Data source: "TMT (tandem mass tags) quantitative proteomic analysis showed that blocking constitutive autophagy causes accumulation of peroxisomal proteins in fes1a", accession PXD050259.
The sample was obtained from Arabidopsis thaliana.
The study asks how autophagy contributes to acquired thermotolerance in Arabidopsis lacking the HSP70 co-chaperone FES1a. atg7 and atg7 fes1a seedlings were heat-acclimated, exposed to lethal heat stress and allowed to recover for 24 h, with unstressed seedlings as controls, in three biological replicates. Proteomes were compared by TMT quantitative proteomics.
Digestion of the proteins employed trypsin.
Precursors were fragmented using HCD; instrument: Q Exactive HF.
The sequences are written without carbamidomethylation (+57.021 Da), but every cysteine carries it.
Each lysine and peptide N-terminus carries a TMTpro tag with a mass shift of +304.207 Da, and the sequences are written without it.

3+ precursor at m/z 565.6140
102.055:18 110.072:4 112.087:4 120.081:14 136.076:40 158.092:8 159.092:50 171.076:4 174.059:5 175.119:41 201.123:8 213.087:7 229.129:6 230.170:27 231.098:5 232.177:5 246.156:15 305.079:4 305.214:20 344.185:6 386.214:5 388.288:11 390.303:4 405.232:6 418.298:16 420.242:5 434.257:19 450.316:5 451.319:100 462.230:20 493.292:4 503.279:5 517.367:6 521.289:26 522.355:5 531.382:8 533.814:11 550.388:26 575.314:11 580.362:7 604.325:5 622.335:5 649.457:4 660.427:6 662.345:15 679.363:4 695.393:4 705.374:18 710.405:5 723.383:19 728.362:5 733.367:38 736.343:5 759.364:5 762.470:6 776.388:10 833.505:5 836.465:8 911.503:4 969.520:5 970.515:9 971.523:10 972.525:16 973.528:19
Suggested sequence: ESPDWNSLSEAR
Assignment confidence: secure
Modified residues: only the fixed ones
Molecular formula: C66[13C]7H112N18[15N]2O26
Monoisotopic mass: 1693.8232 Da
Precursor error: -1.8 ppm
Matched intensity: 41%
Bond coverage: 9 of 11
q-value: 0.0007
Observed mass: 1693.820 Da
Order taken from the database: P3-D4, S9-E10
Ion assignments:
- immonium E, 102.055
- immonium R-NH3, 112.087
- y1-NH3, 158.092
- immonium W, 159.092
- y1, 175.119
- y2-NH3, 229.129
- y2, 246.156
- cleaved tag, 305.214
- b1, 434.257
- y4, 462.230
- a2, 493.292
- b2-H2O, 503.279
- b2, 521.289
- y5, 575.314
- y6, 662.345
- a4, 705.374
- b4, 733.367
- y7-NH3, 759.364
- y7, 776.388